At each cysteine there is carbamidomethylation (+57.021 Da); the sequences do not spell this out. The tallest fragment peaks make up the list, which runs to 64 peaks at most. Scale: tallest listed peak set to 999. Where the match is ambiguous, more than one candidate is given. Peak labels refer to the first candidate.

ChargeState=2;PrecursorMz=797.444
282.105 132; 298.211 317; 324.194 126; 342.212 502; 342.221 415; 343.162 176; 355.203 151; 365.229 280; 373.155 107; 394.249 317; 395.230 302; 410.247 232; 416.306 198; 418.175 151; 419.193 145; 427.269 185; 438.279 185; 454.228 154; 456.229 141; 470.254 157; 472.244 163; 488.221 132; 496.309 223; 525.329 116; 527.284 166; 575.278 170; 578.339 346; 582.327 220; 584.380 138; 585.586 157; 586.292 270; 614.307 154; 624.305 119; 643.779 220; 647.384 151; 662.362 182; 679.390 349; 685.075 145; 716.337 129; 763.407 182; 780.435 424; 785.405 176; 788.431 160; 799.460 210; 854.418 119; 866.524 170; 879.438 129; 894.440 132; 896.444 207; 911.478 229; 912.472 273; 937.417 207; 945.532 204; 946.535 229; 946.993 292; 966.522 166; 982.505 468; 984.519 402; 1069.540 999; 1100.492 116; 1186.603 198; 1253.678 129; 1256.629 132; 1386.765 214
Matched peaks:
| m/z | ion |
|---|---|
| 355.203 | y3 |
| 582.327 | y5 |
| 679.390 | y6 |
| 780.435 | y7 |
| 911.478 | y8 |
| 982.505 | y9 |
| 1069.540 | y10 |
| 1253.678 | y12 |
| 525.329 | b5 |
| 662.362 | y6-NH3 |
| 763.407 | y7-NH3 |
| 894.440 | y8-NH3 |
| 324.194 | b3-NH3 |
| 394.249 | b4-H2O |
| 395.230 | b4-NH3 |
| 788.431 | parent-H2O 2+ |
| 298.211 | internal LAL |
Proposed sequence: QVLALSAMTPINAHK [0.99]
Modifications: none; Molecular formula: C70H120N20O20S; Theoretical neutral mass: 1592.8708 Da; Share of listed intensity explained: 34%; Bonds covered: 8 of 14; Protein match: Ring hydroxylating diooxygenase (CCNA_00774, A0A0H3C7S2); Location: 263-277; Species: Caulobacter vibrioides

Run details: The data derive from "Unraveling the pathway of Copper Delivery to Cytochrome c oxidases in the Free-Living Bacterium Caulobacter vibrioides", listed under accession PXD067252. The sample was obtained from Caulobacter vibrioides NA1000. Sample details: strain: NA1000; material: whole cells. The protein sample was treated with trypsin for digestion. Mass spectrometer used: timsTOF Pro.